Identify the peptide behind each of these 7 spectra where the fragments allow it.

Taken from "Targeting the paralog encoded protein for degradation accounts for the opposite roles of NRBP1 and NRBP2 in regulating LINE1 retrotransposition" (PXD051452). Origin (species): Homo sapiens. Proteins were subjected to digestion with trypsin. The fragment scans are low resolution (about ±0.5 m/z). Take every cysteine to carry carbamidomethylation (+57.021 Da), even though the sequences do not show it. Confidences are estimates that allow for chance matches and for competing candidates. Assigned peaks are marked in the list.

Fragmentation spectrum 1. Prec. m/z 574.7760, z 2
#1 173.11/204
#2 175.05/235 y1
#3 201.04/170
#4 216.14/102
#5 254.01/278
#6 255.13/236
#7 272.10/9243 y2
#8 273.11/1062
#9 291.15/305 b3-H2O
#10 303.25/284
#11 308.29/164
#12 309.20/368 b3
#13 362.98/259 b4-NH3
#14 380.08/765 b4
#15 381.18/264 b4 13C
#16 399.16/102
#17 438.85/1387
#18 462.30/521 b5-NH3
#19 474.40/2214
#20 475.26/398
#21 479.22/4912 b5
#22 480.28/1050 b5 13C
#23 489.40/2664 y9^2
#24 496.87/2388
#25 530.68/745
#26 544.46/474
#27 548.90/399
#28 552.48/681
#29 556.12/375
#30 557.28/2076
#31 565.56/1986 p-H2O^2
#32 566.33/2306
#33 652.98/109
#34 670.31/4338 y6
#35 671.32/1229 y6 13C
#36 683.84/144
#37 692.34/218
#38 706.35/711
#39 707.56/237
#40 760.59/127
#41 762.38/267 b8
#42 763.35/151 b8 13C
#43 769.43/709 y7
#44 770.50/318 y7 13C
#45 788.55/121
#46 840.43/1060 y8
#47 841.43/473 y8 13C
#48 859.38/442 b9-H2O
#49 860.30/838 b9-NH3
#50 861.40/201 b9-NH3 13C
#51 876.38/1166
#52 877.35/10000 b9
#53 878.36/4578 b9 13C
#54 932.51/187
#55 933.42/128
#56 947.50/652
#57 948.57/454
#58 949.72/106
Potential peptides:
1. NGHAVPGEDPR [0.99]
Theoretical neutral mass: 1147.5370 Da; Bond coverage: 7 of 10; Taxon: Homo sapiens

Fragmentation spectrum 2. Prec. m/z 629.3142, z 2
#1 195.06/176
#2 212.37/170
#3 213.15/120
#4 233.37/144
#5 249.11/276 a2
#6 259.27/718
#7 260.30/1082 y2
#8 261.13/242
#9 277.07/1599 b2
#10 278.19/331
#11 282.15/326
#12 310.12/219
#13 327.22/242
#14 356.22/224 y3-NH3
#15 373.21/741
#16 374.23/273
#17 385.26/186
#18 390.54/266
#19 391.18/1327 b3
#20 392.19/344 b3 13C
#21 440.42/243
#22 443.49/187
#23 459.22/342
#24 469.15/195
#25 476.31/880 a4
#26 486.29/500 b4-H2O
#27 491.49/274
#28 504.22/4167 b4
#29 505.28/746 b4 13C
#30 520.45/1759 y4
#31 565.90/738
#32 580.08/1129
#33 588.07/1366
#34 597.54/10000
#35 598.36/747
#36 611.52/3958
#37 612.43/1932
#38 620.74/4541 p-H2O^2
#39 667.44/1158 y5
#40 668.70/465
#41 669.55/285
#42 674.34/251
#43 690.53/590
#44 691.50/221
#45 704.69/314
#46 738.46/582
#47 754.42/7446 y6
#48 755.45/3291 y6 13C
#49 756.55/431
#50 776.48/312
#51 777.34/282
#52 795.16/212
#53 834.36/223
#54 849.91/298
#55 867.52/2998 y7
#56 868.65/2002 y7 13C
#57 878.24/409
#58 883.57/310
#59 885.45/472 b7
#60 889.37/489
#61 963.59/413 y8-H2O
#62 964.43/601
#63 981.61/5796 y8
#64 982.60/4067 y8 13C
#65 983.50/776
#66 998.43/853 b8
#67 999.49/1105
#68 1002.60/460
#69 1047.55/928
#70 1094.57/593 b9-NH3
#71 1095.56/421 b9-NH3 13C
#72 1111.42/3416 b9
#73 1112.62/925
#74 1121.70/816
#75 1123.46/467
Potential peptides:
1. M[+15.9949]ENLSM[+15.9949]FLIK [0.99]
Theoretical neutral mass: 1256.6145 Da; Bond coverage: 8 of 9; Taxon: Homo sapiens

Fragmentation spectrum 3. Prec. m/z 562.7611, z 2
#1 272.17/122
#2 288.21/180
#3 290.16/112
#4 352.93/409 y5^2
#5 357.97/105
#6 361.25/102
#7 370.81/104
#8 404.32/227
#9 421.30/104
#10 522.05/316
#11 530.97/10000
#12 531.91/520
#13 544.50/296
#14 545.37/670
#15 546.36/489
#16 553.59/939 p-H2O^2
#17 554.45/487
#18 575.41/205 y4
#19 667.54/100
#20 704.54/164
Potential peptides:
1. AM[+15.9949]SDEFRPR [0.90]
Theoretical neutral mass: 1123.5080 Da; Bond coverage: 2 of 8; Taxon: Homo sapiens

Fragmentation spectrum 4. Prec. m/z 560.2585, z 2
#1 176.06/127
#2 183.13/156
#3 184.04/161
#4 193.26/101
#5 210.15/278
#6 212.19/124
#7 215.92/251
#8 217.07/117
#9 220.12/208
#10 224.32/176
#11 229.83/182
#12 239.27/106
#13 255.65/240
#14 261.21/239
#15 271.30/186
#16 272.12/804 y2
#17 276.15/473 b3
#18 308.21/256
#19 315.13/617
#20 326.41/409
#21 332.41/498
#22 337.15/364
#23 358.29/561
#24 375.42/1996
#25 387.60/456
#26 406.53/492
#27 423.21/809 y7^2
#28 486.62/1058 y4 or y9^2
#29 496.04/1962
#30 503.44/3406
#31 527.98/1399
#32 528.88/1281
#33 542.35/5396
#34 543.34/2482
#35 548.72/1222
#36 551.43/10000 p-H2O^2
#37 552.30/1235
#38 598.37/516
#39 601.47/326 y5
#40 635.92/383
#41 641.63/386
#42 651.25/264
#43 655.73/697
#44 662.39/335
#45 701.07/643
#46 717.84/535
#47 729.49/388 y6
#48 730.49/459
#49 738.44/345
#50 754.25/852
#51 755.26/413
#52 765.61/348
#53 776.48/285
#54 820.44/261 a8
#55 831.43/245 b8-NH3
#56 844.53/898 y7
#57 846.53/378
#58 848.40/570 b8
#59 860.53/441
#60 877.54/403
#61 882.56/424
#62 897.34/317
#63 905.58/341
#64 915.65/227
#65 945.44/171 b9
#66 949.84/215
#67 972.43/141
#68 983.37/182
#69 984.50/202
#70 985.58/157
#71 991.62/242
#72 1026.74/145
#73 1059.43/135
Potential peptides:
1. M[+15.9949]GADQDTIPR [0.99]
Theoretical neutral mass: 1118.5026 Da; Bond coverage: 5 of 9; Taxon: Homo sapiens

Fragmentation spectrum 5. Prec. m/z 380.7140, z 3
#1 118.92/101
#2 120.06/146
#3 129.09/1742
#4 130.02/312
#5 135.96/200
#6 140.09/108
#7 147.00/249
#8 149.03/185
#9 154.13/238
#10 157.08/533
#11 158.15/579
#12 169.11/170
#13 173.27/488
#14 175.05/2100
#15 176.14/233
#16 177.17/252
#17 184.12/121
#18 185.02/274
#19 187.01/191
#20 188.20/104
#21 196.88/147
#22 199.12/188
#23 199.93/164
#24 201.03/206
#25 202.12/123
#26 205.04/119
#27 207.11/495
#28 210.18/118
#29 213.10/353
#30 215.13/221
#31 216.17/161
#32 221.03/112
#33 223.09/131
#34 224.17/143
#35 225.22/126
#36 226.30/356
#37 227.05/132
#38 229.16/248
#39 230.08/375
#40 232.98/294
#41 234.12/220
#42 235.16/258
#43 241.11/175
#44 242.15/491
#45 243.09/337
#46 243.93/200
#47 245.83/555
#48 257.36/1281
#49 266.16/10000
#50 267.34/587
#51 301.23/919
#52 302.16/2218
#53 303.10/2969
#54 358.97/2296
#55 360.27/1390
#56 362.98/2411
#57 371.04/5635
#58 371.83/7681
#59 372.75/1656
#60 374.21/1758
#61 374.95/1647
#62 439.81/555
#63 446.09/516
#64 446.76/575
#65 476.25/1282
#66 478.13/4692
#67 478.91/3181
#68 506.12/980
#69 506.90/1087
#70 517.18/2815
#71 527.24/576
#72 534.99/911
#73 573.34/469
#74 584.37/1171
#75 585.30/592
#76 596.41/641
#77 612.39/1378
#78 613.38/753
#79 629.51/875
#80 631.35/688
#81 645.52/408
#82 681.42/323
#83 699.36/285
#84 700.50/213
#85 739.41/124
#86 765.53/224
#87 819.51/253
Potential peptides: not identified

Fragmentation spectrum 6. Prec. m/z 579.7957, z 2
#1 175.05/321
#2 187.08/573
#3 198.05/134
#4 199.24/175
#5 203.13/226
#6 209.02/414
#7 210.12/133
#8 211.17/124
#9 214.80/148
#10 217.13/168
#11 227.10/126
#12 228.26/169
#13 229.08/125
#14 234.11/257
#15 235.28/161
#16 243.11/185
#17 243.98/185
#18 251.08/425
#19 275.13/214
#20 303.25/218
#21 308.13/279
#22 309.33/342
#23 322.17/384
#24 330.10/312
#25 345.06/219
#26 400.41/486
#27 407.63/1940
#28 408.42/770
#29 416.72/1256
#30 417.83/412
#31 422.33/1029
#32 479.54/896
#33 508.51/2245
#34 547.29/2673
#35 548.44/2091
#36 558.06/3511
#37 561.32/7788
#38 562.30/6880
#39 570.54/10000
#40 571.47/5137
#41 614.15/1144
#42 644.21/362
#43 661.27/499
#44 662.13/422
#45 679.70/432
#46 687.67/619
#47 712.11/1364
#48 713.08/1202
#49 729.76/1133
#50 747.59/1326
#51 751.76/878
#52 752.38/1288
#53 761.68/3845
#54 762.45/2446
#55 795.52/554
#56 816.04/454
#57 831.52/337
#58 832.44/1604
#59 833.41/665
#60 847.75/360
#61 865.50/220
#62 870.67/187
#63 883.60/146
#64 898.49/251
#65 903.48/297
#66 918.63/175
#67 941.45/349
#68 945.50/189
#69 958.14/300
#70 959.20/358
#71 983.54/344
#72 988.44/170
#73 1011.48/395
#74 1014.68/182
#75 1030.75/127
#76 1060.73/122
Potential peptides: none found

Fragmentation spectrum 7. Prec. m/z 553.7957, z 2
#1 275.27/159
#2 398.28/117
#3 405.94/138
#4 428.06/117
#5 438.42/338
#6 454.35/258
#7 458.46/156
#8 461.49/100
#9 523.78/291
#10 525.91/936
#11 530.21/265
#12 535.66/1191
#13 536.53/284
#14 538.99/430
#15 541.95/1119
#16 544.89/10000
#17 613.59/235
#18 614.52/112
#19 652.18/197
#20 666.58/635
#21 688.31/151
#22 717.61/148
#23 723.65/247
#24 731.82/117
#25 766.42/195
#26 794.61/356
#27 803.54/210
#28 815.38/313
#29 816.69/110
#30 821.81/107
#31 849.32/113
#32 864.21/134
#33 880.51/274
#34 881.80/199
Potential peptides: no peptide assigned